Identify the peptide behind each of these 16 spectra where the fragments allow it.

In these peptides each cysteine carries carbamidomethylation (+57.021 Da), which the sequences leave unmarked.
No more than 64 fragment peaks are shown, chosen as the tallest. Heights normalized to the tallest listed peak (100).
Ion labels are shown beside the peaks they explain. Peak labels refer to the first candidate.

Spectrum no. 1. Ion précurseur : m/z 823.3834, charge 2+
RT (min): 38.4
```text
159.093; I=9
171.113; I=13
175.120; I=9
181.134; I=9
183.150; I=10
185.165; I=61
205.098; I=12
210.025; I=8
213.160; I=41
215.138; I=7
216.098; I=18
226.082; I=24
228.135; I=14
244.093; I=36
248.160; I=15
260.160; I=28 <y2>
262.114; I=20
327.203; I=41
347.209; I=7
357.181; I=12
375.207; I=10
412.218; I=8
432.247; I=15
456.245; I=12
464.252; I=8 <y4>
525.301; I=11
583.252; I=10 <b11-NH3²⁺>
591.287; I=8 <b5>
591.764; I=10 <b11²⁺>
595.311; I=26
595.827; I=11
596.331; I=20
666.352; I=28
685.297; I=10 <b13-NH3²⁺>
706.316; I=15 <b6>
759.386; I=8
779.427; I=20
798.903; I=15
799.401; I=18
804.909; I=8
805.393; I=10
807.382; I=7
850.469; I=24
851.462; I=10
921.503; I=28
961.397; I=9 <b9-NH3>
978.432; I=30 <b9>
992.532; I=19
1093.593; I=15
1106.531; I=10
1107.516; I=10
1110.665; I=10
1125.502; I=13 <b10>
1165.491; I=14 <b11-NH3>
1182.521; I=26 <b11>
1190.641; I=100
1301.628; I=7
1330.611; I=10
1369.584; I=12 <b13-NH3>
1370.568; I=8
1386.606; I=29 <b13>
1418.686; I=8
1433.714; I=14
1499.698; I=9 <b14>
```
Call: KNNFSDTGNFGFGIQ
Match confidence: confident
Also possible: none found
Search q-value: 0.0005

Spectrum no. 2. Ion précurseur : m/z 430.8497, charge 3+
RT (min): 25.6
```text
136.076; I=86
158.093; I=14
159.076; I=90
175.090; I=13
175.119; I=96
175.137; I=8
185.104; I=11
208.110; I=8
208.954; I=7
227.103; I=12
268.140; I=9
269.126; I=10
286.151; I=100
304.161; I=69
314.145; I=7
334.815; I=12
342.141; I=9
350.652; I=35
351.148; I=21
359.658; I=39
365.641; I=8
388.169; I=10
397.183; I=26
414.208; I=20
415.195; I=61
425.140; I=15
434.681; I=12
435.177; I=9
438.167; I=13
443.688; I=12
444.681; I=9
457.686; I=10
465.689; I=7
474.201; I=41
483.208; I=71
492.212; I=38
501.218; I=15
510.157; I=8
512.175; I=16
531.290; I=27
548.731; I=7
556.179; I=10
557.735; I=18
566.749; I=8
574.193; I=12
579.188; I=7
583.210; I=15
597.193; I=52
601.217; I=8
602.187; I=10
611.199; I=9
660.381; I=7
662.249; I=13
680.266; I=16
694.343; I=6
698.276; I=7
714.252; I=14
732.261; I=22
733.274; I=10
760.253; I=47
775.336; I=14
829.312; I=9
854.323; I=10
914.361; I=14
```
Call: unassigned

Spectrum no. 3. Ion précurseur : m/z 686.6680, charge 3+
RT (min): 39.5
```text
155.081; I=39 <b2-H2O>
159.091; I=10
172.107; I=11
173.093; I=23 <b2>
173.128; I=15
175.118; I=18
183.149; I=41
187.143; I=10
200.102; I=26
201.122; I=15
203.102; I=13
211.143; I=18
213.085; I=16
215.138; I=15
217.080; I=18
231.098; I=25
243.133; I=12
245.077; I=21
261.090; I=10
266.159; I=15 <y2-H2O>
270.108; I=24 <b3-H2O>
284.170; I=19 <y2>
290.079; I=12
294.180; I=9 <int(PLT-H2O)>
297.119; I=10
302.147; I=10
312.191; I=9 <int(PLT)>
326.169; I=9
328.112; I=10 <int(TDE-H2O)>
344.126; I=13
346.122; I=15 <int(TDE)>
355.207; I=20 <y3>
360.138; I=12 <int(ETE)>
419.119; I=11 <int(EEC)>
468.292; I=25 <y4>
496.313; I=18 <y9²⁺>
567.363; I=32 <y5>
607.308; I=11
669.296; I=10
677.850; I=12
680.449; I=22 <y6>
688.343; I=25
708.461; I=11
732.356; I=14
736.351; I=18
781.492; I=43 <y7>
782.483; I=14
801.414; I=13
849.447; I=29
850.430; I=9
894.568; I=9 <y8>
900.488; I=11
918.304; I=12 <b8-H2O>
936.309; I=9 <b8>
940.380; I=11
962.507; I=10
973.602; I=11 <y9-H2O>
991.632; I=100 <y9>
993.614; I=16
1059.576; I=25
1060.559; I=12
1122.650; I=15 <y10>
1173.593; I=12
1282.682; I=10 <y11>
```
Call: ATDETEECMPLTIVLAHK
Match confidence: confident
Also possible: none found
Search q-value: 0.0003

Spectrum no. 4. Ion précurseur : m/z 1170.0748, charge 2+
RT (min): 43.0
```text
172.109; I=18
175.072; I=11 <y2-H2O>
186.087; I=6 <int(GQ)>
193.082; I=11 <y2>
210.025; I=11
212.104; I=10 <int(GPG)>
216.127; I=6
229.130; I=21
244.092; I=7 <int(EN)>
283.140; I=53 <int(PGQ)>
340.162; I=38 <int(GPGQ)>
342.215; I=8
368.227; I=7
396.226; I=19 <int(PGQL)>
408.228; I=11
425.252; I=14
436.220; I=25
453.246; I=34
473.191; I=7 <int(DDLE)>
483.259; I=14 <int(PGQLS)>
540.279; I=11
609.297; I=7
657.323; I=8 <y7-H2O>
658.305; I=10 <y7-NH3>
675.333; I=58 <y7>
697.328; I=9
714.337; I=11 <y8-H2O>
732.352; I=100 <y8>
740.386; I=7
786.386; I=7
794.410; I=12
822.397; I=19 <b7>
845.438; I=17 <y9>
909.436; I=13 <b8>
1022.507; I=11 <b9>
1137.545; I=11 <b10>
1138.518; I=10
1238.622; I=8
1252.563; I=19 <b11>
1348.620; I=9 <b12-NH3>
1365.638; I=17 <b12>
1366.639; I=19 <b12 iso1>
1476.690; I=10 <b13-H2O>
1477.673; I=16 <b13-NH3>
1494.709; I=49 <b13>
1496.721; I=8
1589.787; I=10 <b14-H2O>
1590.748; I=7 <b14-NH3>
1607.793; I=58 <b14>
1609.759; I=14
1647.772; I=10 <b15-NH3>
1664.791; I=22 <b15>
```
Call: KISENSYSLDDLEIGPGQLSSS
Match confidence: probable
Also possible: none found
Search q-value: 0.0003

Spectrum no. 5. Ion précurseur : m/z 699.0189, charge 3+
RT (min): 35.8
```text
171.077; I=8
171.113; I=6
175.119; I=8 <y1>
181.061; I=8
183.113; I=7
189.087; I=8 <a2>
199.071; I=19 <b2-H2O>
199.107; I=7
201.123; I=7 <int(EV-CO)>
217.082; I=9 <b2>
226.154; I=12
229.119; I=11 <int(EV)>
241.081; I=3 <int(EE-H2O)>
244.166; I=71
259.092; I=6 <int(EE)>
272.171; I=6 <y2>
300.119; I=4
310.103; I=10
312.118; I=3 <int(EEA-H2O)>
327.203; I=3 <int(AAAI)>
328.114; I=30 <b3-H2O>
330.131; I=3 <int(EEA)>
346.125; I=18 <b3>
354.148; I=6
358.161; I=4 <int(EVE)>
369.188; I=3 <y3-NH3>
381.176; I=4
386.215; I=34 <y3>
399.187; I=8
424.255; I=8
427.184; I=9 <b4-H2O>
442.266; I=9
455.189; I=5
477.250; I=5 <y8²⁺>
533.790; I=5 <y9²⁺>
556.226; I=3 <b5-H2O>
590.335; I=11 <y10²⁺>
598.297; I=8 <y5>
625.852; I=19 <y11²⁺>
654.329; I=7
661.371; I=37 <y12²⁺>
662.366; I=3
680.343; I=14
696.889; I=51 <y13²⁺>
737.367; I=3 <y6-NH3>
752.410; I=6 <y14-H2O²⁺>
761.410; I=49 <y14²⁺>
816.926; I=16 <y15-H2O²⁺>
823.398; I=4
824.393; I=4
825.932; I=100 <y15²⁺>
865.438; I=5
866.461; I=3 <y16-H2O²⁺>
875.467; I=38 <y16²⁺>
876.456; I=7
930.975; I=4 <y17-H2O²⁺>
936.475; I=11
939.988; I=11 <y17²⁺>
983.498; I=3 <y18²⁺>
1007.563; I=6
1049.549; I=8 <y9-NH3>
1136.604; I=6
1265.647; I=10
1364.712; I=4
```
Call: ESEVEEAAAIIAQRPDNPR
Match confidence: confident
Also possible: none found
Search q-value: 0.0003

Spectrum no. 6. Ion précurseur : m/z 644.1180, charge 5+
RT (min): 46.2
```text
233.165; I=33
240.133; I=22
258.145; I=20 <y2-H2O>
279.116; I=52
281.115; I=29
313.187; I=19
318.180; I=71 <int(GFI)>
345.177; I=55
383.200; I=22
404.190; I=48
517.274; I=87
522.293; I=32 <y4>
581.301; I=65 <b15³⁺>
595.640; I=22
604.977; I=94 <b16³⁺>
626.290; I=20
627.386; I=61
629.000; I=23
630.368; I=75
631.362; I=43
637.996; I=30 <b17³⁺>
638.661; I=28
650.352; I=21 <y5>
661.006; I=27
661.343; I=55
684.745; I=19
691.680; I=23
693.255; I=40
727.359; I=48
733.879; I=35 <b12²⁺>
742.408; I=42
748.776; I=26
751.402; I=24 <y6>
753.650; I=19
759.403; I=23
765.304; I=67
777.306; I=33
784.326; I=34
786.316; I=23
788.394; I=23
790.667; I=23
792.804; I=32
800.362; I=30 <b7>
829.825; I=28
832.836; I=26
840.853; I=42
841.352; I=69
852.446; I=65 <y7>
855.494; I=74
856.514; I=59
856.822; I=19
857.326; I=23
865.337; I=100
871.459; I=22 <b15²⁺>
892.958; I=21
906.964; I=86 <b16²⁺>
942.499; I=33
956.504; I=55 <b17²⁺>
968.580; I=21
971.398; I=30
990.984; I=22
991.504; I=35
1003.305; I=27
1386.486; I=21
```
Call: NIRDDEGFIIRHFAGAVCYETTQFVEK as its M+1 isotope
Match confidence: probable
Also possible: none found
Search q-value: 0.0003

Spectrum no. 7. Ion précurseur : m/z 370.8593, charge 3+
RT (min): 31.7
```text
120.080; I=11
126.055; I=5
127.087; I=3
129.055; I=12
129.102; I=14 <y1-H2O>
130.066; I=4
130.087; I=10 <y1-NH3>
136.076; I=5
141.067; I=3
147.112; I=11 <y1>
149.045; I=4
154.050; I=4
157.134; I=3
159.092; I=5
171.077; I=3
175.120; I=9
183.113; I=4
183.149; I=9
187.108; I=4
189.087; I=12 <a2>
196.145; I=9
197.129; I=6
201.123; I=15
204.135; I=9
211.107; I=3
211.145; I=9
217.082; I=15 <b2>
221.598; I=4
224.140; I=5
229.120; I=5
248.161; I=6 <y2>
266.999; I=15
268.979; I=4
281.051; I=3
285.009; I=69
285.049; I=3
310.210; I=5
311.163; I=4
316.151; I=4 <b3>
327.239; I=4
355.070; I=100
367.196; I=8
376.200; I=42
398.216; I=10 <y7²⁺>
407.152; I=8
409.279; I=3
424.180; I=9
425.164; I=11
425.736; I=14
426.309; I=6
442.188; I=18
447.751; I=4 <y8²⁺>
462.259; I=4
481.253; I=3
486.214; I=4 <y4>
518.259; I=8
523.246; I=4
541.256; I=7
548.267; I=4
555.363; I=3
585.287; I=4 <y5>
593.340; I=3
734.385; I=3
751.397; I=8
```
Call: SEVPLVDVTK with an aluminium ion in place of three protons (+23.958 Da); the site is not settled
Match confidence: possible
Also possible: none found

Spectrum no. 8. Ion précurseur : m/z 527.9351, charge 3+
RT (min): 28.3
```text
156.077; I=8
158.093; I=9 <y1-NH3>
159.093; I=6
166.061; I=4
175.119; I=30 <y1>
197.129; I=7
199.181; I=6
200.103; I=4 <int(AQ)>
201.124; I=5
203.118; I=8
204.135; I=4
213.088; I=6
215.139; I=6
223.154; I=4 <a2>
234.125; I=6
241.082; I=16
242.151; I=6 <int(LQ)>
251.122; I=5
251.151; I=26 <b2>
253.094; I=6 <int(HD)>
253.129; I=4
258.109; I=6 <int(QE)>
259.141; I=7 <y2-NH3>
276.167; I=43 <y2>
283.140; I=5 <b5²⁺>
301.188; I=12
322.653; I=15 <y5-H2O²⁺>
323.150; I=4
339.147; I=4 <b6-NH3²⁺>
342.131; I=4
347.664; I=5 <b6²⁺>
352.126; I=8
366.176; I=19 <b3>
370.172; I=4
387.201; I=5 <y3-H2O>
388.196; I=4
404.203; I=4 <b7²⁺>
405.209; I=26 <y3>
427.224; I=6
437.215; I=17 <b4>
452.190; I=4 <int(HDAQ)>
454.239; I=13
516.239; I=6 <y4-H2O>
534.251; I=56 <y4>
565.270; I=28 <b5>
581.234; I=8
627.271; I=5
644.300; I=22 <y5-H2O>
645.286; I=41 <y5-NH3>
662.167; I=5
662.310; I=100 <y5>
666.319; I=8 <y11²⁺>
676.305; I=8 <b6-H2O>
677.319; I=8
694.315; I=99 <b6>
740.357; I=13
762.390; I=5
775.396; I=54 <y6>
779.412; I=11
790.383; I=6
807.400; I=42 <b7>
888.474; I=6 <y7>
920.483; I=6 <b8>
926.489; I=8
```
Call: LHDAQELLQEETR
Match confidence: confident
Also possible: none found
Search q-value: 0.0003

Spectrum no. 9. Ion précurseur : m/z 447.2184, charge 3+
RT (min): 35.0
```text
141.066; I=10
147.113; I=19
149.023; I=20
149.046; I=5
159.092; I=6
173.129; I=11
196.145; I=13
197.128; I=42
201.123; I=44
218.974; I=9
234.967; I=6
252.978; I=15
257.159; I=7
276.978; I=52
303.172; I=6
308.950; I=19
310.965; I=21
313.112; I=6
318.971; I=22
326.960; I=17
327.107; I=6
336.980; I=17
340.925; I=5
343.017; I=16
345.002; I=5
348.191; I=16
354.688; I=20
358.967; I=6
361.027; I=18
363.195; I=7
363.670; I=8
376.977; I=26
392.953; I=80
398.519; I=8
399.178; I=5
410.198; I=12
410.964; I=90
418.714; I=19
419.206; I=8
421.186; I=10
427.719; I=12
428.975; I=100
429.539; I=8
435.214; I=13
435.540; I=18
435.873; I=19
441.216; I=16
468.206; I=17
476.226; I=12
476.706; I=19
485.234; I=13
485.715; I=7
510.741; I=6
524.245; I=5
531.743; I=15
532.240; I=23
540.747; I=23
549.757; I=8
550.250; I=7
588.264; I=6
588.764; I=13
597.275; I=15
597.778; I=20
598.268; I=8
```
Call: no confident match

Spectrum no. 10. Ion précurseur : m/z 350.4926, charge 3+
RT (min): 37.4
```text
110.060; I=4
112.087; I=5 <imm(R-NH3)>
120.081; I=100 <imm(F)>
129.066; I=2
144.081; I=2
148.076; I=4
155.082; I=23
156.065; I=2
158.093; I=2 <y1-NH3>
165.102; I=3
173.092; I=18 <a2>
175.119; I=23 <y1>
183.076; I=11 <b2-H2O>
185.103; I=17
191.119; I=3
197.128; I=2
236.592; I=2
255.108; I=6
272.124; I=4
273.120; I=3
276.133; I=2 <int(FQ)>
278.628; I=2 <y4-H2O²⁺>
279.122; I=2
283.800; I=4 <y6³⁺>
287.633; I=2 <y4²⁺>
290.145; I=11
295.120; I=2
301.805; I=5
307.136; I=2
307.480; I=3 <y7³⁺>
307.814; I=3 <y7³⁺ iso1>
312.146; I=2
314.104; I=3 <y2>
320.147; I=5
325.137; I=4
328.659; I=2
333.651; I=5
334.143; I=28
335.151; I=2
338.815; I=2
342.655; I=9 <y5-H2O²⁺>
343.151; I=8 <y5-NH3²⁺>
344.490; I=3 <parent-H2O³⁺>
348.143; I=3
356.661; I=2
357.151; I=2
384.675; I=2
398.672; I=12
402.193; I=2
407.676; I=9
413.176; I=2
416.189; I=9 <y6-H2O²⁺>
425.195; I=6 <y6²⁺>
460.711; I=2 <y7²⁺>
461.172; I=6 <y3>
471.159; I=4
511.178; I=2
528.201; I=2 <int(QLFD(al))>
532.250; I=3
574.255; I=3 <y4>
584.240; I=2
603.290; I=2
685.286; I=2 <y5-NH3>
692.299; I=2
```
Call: EAFQLFDR, carrying an aluminium ion in place of three protons (+23.958 Da) at an undetermined site
Match confidence: probable
Also possible: none found

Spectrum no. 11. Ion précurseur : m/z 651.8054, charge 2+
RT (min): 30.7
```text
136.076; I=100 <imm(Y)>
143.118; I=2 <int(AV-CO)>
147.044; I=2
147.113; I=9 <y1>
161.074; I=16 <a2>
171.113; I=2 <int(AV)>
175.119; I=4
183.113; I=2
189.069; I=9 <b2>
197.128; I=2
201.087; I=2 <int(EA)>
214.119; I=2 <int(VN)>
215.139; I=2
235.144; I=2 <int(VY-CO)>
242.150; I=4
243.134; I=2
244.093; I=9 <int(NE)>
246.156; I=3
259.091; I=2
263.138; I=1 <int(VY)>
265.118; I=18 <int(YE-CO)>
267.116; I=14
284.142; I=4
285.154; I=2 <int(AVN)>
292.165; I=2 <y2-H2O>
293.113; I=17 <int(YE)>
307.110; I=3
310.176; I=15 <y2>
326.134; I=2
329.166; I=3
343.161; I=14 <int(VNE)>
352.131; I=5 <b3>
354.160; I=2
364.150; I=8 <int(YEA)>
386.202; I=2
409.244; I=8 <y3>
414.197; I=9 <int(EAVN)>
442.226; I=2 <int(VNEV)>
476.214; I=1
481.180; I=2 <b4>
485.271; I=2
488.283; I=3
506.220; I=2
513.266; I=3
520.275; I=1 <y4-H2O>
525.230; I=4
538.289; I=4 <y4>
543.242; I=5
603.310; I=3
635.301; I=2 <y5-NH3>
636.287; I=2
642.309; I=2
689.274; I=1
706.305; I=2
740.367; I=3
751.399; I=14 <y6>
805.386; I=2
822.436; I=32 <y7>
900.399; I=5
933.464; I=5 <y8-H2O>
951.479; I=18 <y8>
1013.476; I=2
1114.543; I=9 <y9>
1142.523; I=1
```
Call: GMYEAVNEVYK
Match confidence: confident
Also possible: none found
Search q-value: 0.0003

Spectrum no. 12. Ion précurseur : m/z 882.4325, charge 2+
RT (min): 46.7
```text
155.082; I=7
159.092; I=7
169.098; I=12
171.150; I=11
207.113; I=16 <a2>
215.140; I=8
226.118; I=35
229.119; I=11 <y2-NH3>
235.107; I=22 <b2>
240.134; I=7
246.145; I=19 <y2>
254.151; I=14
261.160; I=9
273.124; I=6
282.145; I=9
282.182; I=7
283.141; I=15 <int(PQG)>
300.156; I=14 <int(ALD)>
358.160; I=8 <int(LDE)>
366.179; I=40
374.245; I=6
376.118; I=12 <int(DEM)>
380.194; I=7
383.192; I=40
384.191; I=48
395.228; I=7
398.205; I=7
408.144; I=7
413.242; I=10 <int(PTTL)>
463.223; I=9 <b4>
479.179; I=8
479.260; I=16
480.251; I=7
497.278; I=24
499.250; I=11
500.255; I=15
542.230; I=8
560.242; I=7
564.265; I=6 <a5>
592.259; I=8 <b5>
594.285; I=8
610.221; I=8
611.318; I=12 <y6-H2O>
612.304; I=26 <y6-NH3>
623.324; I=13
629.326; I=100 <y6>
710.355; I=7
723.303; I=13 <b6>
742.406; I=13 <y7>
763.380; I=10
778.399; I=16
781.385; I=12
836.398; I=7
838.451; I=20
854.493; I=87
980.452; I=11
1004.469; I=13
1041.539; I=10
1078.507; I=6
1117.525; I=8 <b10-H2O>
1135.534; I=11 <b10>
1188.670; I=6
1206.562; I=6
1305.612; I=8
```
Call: YALDEMPTTLPQGTIN
Match confidence: probable
Also possible: none found
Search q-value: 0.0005

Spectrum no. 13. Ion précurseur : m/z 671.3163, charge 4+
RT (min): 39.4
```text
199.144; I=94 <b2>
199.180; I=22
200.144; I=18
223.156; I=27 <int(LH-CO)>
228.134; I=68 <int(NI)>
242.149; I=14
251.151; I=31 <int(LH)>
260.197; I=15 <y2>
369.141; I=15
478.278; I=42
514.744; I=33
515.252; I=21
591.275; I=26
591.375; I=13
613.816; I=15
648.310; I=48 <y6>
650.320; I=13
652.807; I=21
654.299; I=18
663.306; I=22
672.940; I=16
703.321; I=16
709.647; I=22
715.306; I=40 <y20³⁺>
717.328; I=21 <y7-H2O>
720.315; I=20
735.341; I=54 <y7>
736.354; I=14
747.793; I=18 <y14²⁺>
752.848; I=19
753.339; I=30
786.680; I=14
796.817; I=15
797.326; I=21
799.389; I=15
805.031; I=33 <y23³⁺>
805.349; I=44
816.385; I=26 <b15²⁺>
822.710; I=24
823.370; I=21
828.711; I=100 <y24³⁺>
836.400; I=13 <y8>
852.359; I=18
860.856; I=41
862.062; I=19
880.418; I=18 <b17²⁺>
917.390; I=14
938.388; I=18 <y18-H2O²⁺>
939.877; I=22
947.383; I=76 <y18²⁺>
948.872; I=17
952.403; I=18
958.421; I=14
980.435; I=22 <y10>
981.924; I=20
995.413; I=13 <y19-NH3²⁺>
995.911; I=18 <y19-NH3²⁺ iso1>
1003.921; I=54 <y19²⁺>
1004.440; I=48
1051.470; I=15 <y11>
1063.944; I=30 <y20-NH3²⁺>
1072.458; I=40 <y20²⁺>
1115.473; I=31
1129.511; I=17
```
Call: VVAGVLHLGNIDFEEAGSTSGGCNLK with a calcium ion in place of two protons (+37.947 Da) (unlocalised)
Match confidence: probable
Also possible: none found

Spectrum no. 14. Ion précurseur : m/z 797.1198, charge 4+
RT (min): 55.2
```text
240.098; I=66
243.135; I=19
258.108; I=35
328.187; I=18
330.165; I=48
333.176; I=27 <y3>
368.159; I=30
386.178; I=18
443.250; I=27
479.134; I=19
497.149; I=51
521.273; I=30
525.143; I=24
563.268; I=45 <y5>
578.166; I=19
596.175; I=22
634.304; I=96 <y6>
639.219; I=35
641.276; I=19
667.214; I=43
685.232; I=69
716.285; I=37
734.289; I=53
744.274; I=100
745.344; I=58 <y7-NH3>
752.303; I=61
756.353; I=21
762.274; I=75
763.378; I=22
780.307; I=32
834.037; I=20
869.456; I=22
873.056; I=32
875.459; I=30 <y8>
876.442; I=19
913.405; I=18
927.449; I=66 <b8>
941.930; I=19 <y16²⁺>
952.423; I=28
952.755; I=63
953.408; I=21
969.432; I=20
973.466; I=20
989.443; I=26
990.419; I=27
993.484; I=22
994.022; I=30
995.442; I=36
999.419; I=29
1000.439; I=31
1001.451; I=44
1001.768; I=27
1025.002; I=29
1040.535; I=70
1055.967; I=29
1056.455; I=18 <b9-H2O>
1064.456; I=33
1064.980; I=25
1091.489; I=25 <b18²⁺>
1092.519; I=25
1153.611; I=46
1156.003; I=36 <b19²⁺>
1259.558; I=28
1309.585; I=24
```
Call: ALEQQVEEM(ox)KTQLEELEDELQATEDAK and a sodium ion in place of a proton (+21.982 Da), position not fixed by the fragments
Match confidence: possible
Also possible: none found

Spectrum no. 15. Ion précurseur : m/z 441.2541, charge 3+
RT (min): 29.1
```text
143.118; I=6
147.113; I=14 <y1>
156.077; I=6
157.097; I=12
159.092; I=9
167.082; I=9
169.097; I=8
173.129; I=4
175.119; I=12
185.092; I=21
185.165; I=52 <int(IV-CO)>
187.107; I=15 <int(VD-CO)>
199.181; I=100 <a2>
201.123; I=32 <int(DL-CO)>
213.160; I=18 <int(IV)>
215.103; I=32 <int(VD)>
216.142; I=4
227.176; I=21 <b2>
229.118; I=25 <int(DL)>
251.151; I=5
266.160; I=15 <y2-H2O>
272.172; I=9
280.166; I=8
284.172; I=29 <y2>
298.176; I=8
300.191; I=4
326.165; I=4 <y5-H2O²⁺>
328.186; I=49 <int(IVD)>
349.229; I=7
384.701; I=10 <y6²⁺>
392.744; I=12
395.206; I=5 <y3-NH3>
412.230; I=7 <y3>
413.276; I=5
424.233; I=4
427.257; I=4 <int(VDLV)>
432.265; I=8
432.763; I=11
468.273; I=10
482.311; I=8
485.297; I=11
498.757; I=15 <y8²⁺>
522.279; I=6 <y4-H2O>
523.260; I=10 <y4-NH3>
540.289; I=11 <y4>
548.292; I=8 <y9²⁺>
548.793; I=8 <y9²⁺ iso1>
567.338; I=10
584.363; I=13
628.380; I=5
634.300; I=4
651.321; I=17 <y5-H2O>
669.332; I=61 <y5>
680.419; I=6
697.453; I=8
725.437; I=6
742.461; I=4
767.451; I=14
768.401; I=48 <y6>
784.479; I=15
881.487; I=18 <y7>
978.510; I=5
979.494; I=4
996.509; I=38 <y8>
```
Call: IIVDLVEQQHK
Match confidence: confident
Also possible: none found
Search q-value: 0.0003

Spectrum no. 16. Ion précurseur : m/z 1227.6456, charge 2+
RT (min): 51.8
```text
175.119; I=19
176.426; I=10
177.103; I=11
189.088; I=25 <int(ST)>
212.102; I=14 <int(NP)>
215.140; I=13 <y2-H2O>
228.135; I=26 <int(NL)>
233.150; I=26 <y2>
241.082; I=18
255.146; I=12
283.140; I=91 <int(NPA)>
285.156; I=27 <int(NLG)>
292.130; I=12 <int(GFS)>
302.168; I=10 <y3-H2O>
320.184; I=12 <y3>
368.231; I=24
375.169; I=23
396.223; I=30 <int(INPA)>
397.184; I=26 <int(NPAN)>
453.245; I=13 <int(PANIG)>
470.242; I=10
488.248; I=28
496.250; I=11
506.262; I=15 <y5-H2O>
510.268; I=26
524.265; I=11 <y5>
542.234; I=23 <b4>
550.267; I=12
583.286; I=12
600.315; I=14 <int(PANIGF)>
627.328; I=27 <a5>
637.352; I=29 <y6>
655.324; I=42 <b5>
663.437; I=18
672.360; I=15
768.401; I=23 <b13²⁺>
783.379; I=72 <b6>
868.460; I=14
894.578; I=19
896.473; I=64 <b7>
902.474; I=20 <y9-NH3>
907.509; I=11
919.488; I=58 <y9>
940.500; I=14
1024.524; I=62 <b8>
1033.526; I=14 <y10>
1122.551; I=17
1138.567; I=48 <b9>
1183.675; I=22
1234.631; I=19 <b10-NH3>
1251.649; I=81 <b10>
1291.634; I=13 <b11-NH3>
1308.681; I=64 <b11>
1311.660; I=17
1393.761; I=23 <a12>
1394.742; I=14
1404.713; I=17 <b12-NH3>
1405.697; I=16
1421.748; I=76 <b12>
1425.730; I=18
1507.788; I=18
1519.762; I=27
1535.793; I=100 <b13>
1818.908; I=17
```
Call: FQEHLQLQNLGINPANIGFSTL
Match confidence: confident
Also possible: none found
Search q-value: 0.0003

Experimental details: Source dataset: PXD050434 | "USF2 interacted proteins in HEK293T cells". The sample originates from Homo sapiens. Sample conditions: strain: HEK293T; material: cells; genotype: overexpression of GFP-USF2; treatment: GFP-Trap pull-down (bait GFP-USF2); extract: GFP-Trap eluate. Digestion protease: trypsin. Fragmentation was carried out by HCD, with Orbitrap Exploris 240 as the instrument.